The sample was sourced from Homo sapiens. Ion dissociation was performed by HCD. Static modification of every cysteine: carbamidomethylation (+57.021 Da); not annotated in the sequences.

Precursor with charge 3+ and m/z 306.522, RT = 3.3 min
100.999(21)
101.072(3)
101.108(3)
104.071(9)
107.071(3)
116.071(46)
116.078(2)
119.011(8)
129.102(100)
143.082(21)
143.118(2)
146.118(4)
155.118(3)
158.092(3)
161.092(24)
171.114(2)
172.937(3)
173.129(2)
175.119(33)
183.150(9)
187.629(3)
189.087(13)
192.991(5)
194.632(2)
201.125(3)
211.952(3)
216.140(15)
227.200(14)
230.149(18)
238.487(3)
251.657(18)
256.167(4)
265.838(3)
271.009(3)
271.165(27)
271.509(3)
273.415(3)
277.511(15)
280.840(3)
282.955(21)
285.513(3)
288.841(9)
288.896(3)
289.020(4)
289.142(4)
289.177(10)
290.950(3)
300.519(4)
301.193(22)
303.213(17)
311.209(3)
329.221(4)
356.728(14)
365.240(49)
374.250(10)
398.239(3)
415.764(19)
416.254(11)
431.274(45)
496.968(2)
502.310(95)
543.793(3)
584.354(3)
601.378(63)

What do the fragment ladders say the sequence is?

Charge 3+ and m/z 306.522 put the neutral mass of the precursor at 916.544 Da.

y fragments, read from the C-terminus, starting with one water and one proton (19.018):
y1 175.119: +156.101 = R
y2 303.213: +128.094 = K
y3 374.250: +71.037 = A
y4 431.274: +57.024 = G
y5 502.310: +71.036 = A
y6 601.378: +99.068 = V
Last y ion to MH+: 316.17 = a stretch that the mass alone does not identify

The b ions, taken from the N-terminus, build up from a proton (1.007):
b2 189.087: +188.080 = a gap (could be G + M, or S + T, in either order)
b4 416.254: +227.167 = a gap (could be K + V, in either order)

Joining the ladders at b 189.087 and y 601.378: 128.09 = K

Combined: [188.080 Da]KVAGAKR. These steps give only the mass of each gap.

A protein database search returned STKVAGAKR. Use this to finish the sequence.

188.080 = ST (calculated 188.080)
The peptide's calculated mass is 916.545 Da.

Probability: 0.99
Assignments:
  101.108 imm(K)
  143.118 VA-CO internal
  158.092 y1-NH3
  161.092 a2
  171.114 VA internal
  175.119 y1
  187.629 y3++
  189.087 b2
  216.140 y4++
  230.149 TK internal
  251.657 y5++
  277.511 y8+++
  300.519 precursor-H2O+++
  301.193 y6++
  303.213 y2
  311.209 TKV-H2O internal
  329.221 TKV internal
  356.728 y7-NH3++
  365.240 y7++
  374.250 y3
  398.239 b4-H2O
  415.764 y8++
  416.254 b4
  431.274 y4
  502.310 y5
  584.354 y6-NH3
  601.378 y6